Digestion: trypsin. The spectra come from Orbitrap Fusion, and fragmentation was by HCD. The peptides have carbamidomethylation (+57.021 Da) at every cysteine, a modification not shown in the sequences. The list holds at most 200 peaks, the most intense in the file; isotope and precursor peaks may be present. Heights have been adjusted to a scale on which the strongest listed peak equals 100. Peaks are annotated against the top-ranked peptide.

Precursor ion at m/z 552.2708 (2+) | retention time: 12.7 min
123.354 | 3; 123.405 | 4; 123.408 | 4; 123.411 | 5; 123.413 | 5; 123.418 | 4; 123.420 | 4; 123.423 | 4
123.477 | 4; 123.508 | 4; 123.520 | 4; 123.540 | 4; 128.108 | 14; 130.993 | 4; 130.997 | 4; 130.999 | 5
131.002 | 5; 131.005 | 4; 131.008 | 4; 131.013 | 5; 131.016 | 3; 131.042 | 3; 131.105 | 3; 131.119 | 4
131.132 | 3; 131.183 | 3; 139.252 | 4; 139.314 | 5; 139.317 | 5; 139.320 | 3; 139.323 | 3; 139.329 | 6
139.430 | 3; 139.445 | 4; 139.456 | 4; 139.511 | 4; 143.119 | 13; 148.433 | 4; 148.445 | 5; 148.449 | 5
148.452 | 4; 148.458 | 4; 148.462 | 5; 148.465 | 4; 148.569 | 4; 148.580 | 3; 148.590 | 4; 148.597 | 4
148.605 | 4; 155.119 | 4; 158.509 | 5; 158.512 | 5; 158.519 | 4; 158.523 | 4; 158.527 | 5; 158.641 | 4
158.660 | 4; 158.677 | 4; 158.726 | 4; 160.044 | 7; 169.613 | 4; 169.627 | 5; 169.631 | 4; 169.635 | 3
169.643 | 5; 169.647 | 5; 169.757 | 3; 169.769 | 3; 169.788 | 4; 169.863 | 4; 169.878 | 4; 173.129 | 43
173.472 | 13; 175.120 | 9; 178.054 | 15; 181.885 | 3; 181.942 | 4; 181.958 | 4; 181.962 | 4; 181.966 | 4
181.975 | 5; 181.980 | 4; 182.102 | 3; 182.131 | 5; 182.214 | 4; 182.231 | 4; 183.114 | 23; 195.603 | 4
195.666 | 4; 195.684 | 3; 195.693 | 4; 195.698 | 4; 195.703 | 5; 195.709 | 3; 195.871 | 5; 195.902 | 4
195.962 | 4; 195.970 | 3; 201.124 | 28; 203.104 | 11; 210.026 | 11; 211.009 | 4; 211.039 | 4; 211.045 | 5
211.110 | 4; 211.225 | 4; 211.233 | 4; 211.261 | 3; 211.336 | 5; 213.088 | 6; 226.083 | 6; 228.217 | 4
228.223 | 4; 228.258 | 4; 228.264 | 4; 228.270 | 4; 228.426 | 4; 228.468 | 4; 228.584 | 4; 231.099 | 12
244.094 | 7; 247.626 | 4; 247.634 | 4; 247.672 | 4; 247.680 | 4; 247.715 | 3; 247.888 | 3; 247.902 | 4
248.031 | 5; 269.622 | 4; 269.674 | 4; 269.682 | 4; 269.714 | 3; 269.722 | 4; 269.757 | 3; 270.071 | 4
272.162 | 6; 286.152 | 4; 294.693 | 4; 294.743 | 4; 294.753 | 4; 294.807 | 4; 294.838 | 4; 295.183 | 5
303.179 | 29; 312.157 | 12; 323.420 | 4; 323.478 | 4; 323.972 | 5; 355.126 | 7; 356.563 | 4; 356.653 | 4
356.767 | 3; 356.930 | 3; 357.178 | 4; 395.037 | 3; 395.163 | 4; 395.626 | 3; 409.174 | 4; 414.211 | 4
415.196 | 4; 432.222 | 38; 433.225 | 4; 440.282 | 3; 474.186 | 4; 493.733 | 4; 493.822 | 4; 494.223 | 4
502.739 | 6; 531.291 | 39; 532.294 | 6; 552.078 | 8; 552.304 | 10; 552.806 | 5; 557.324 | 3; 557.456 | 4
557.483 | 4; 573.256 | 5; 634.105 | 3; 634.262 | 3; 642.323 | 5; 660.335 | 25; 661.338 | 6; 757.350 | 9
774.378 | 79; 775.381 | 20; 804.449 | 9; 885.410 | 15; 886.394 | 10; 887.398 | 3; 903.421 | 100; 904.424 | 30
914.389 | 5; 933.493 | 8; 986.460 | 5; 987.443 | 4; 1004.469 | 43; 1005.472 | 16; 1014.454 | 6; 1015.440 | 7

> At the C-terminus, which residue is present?
R, arginine.

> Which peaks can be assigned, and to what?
{"175.12": "y1", "303.18": "y2", "432.22": "y3", "531.29": "y4", "660.34": "y5", "774.38": "y6", "903.42": "y7", "1004.47": "y8", "502.74": "y8++", "201.12": "b2", "573.26": "b5", "286.15": "y2-NH3", "414.21": "y3-H2O", "415.20": "y3-NH3", "642.32": "y5-H2O", "757.35": "y6-NH3", "885.41": "y7-H2O", "886.39": "y7-NH3", "986.46": "y8-H2O", "987.44": "y8-NH3", "493.73": "y8-H2O++", "494.22": "y8-NH3++", "183.11": "b2-H2O", "312.16": "b3-H2O", "173.13": "a2", "203.10": "internal TE-CO", "213.09": "internal TE-H2O", "226.08": "internal EN-H2O", "231.10": "internal TE", "244.09": "internal EN", "357.18": "internal VEQ", "474.19": "internal TENE", "433.23": "y3 iso1", "532.29": "y4 iso1", "661.34": "y5 iso1", "775.38": "y6 iso1", "887.40": "y7-NH3 iso1", "904.42": "y7 iso1", "1005.47": "y8 iso1"}

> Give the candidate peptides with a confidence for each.
VTENEVEQR, probability 99%

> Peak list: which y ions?
y1, y2, y3, y4, y5, y6, y7 and y8.

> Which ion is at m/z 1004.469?
Ion y8 is the peak at m/z 1004.469: the last 8 residues (TENEVEQR), charge 1+.

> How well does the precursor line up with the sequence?
Error in ppm: +1.4 (calculated m/z 552.2700).

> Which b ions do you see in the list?
b2 and b5.